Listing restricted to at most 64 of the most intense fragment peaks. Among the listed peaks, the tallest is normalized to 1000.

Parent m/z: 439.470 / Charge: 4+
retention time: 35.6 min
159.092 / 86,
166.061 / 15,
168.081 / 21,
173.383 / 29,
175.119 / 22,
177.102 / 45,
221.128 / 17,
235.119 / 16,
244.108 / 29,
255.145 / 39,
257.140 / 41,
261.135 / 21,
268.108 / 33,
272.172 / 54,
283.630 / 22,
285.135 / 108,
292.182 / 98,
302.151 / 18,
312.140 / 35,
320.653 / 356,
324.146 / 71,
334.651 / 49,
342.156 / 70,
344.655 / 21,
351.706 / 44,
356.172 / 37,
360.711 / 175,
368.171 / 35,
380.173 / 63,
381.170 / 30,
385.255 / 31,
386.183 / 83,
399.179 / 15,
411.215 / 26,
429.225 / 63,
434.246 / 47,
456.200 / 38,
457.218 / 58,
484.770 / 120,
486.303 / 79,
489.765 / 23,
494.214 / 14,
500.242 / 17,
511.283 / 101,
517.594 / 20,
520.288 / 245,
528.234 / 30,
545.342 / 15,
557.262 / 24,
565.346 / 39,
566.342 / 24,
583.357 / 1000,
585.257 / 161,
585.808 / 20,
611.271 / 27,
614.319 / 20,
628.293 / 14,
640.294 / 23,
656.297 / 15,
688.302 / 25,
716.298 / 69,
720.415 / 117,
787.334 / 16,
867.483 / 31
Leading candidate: GFHWGMATFHPTLPR
Certainty: 99%
Other possibilities: n/a
Theoretical neutral mass: 1753.8511 Da
Matched intensity: 76%
Bonds covered: 13 of 14
From protein: Putative oxidoreductase (FEAC_05060, A0A0D8FWX2)
Location: 297-311
Taxon: Ferrimicrobium acidiphilum
Observed mass: 1753.851 Da
Order not fixed by the main ion series: G1-F2
Peak assignments:
m/z 583.357: y5
m/z 520.288: y9 2+
m/z 360.711: y6 2+
m/z 585.257: b5
m/z 484.770: y8 2+
m/z 720.415: y6
m/z 285.135: internal FH
m/z 511.283: y9-H2O 2+
m/z 292.182: y5 2+
m/z 159.092: imm. W
m/z 386.183: internal TFH
m/z 486.303: y4
m/z 324.146: b3-H2O
m/z 342.156: b3
m/z 716.298: b6
m/z 457.218: internal ATFH
m/z 272.172: y2
m/z 434.246: y7 2+
m/z 177.102: a2
m/z 351.706: y6-H2O 2+
m/z 257.140: internal FH-CO
m/z 255.145: y2-NH3
m/z 565.346: y5-H2O
m/z 368.171: internal TFH-H2O
m/z 867.483: y7
m/z 385.255: y3
m/z 381.170: internal HWG
m/z 528.234: b4
m/z 244.108: internal WG
m/z 688.302: a6
m/z 557.262: a5
m/z 175.119: y1
m/z 585.808: y10 2+
m/z 517.594: y13 3+
m/z 614.319: y11 2+
m/z 500.242: a4
m/z 235.119: internal HP
m/z 787.334: b7

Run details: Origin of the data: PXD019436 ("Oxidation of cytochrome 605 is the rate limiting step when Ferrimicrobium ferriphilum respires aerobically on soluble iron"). The sample is from Ferrimicrobium acidiphilum DSM 19497. Sample conditions: strain: DSM 19497; material: cells. Digested with trypsin. For these measurements the instrument was Orbitrap Fusion and fragmentation was done by HCD.